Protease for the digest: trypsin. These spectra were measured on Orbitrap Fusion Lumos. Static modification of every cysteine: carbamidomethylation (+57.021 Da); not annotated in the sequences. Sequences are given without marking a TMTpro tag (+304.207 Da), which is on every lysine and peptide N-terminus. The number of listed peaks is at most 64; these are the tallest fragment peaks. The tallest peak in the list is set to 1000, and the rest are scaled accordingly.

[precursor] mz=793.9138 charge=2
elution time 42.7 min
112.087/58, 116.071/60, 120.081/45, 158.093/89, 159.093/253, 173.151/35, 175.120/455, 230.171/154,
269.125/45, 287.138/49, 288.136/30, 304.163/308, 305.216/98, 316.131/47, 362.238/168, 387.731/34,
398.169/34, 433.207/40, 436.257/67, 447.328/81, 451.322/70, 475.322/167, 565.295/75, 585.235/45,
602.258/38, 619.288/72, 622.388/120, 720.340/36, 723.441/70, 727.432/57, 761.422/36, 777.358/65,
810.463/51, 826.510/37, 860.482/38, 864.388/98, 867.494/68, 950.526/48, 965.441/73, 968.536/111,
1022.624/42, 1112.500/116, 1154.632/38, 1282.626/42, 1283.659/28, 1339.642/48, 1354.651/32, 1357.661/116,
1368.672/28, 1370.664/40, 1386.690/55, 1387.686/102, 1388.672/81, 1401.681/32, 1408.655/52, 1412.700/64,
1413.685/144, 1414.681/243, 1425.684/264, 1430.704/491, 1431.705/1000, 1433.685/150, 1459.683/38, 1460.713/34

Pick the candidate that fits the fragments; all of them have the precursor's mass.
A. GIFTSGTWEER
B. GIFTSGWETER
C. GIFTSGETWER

A, sequence GIFTSGTWEER. Matched b and y ions by option: 19 for A, 15 for B and 15 for C.

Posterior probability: 0.99
Identified fragments:
112.087	immonium R-NH3
120.081	immonium F
158.093	y1-NH3
159.093	immonium W
175.120	y1
287.138	y2-NH3
288.136	int. TW
304.163	y2
305.216	cleaved tag
316.131	int. WE
362.238	b1
433.207	y3
447.328	a2
475.322	b2
602.258	y4-NH3
619.288	y4
622.388	b3
720.340	y5
723.441	b4
777.358	y6
810.463	b5
864.388	y7
867.494	b6
950.526	b7-H2O
965.441	y8
968.536	b7
1112.500	y9
1154.632	b8
1283.659	b9
1412.700	b10